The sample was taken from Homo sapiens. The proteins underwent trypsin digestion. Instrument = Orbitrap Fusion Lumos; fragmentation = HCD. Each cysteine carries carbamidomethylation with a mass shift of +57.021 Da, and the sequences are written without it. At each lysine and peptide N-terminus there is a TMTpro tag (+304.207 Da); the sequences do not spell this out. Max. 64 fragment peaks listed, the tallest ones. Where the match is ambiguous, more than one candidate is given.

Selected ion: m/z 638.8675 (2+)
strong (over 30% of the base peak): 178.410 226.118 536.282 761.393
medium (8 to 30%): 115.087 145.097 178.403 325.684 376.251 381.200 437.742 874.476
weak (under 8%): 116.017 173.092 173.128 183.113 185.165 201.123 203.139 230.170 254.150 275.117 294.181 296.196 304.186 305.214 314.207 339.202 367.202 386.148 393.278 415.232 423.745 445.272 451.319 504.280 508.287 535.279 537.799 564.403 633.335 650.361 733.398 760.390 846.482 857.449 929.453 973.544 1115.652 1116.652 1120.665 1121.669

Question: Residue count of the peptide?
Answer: Residue count: 9.

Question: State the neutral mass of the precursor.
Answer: 1275.720 Da = 2 × (m/z − 1.00728).

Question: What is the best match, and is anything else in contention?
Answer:
#1 ACPQIVTAL, 0.99

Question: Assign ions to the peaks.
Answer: 145.097: internal-TA-CO, 173.092: internal-TA, 173.128: internal-VT-CO, 183.113: internal-VT-H2O, 201.123: internal-VT, 203.139: y2, 226.118: internal-PQ, 296.196: internal-IVT-H2O, 304.186: y3, 305.214: cleaved tag, 314.207: internal-IVT, 339.202: internal-PQI, 376.251: b1, 386.148: internal-CPQ, 508.287: a2, 536.282: b2, 633.335: b3, 733.398: a4, 761.393: b4, 846.482: a5, 857.449: b5-NH3, 874.476: b5, 973.544: b6

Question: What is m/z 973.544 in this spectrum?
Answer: m/z: 973.544 | Ion: b6 | Description: the first 6 residues (ACPQIV), charge 1+

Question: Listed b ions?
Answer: b1, b2, b3, b4, b5 and b6.

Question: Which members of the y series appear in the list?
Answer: y2 and y3.

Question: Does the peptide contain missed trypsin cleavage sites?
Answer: None.